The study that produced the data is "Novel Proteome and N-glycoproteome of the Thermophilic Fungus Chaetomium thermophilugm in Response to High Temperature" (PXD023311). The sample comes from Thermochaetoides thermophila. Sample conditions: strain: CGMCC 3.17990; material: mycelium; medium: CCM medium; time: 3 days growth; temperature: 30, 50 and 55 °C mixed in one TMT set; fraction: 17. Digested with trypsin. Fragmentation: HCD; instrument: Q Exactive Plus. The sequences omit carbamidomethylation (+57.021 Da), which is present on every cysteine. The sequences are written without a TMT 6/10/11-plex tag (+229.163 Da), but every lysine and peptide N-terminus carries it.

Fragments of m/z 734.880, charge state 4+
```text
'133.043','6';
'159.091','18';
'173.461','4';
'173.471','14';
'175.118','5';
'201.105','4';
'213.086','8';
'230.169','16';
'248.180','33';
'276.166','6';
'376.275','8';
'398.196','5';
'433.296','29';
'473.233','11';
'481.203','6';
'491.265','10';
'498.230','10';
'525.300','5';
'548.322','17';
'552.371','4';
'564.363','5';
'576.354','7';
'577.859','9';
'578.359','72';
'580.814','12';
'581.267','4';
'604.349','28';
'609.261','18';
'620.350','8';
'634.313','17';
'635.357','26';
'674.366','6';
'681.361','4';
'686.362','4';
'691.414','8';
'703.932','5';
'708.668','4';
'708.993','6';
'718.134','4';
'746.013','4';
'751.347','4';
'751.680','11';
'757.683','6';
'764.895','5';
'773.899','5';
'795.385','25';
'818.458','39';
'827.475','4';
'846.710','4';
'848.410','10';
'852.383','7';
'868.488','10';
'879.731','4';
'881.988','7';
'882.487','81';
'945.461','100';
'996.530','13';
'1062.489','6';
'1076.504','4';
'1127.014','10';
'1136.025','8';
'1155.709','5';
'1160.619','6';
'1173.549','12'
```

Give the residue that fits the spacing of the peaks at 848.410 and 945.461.
Gap of 97.051 observed, consistent with residue mass 97.053 for proline (P).

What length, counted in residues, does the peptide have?
25 residues in total.

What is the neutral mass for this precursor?
Multiplying (m/z − 1.00728) by 4 gives a neutral mass of 2935.491 Da.

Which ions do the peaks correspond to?
175.118 -> y1 +R, 276.166 -> y2 +T, 634.313 -> y6, 848.410 -> y8 +DV, 945.461 -> y9 +P, 473.233 -> y9^2, 1076.504 -> y10 +M, 1173.549 -> y11 +P, 491.265 -> b3 +SSS, 604.349 -> b4 +L, 1155.709 -> b7 +PPK, 578.359 -> b7^2, 818.458 -> b13^2, 882.487 -> b14^2 +Q, 996.530 -> b16^2 +PM, 576.354 -> a4, 213.086 -> internal-PD, 481.203 -> internal-PPGGGD, 552.371 -> internal-PPK, 230.169 -> intact tag

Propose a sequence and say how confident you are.
SSSLPPKPPGGGDQPMPDVGATETR, probability 99%

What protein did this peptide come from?
U2 small nuclear ribonucleoprotein B'-like protein (CTHT_0054050, G0SBL9, Chaetomium thermophilum), residues 150 to 174.

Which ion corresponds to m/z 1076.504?
m/z 1076.504 is y10: the last 10 residues (MPDVGATETR), charge 1+.